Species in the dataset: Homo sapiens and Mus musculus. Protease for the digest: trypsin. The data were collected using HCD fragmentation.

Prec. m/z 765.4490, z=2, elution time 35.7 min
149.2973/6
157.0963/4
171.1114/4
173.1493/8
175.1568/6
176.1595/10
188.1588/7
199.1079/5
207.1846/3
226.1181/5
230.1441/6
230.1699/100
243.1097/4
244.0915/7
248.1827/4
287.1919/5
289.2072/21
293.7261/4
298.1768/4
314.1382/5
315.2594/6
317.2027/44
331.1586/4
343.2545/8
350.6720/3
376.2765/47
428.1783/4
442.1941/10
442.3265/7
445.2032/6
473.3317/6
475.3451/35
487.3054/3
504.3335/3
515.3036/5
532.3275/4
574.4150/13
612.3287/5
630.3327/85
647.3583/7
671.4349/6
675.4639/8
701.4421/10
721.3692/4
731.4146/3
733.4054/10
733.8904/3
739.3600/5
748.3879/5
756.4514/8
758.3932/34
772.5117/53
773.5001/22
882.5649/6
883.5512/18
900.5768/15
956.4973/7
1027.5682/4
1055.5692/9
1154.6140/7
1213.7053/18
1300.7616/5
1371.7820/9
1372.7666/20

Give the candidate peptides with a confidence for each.
[TMT6plex]-SPTDQPTVVK[TMT6plex] (99%)

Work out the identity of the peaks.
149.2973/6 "unknown"
157.0963/4 "unknown"
171.1114/4 "unknown"
173.1493/8 "unknown"
175.1568/6 "unknown"
176.1595/10 "unknown"
188.1588/7 "unknown"
199.1079/5 "internal PT"
207.1846/3 "unknown"
226.1181/5 "internal QP"
230.1441/6 "unknown"
230.1699/100 "intact tag"
243.1097/4 "unknown"
244.0915/7 "internal DQ"
248.1827/4 "unknown"
287.1919/5 "unknown"
289.2072/21 "a1"
293.7261/4 "unknown"
298.1768/4 "internal PTV"
314.1382/5 "internal PTD"
315.2594/6 "unknown"
317.2027/44 "b1"
331.1586/4 "unknown"
343.2545/8 "unknown"
350.6720/3 "unknown"
376.2765/47 "y1"
428.1783/4 "unknown"
442.1941/10 "internal PTDQ"
442.3265/7 "unknown"
445.2032/6 "unknown"
473.3317/6 "unknown"
475.3451/35 "y2"
487.3054/3 "a3"
504.3335/3 "unknown"
515.3036/5 "b3"
532.3275/4 "unknown"
574.4150/13 "y3"
612.3287/5 "b4-H2O"
630.3327/85 "b4"
647.3583/7 "unknown"
671.4349/6 "unknown"
675.4639/8 "y4"
701.4421/10 "unknown"
721.3692/4 "unknown"
731.4146/3 "unknown"
733.4054/10 "unknown"
733.8904/3 "unknown"
739.3600/5 "unknown"
748.3879/5 "unknown"
756.4514/8 "p-H2O^2"
758.3932/34 "b5"
772.5117/53 "y5"
773.5001/22 "unknown"
882.5649/6 "y6-H2O"
883.5512/18 "y6-NH3"
900.5768/15 "y6"
956.4973/7 "b7"
1027.5682/4 "a8"
1055.5692/9 "b8"
1154.6140/7 "b9"
1213.7053/18 "y9"
1300.7616/5 "unknown"
1371.7820/9 "unknown"
1372.7666/20 "unknown"

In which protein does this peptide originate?
Histone deacetylase 5 (Hdac5, Q9Z2V6, Mus musculus), residues 660 to 669.

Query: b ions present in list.
b1, b3, b4, b5, b7, b8 and b9.